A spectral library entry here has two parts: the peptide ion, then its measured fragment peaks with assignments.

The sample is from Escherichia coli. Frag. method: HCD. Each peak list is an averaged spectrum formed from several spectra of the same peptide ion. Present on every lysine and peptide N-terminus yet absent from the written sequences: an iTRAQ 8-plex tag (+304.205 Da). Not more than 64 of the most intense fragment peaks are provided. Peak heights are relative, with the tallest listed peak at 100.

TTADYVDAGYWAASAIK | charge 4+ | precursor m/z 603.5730
101.07|6 102.06|12 104.05|5
110.07|10 130.07|20 136.08|100(imm. Y)
139.09|8 141.09|6 141.10|9
143.10|11 145.10|13 145.11|6
147.11|9 149.12|8 153.11|7
157.13|4 159.08|9(AS internal) 159.09|39(imm. W)
163.10|6 166.10|24 169.10|6
175.12|7 187.07|10(AD internal) 197.13|5
201.18|29 203.18|9 205.19|12
212.10|4 213.09|4 219.19|33
221.20|9 223.20|10 243.14|5
244.09|9(DAG internal) 251.14|9 259.09|13
305.21|15(tag ion) 323.22|8 362.23|8
376.25|6 406.26|7(b1) 451.32|74(y1)
507.31|6(b2) 508.34|12 522.36|23
538.35|7 564.40|17(y2) 577.33|7
578.34|8(b3) 579.38|8 593.39|7
635.44|9(y3) 678.38|12 690.41|16
693.37|45(b4) 722.47|9(y4) 789.48|15
793.51|7(y5) 856.44|19(b5) 864.54|6(y6)
874.50|9 1048.55|5 1070.52|5(b7)
1198.58|4(b9)
How sure: 0.99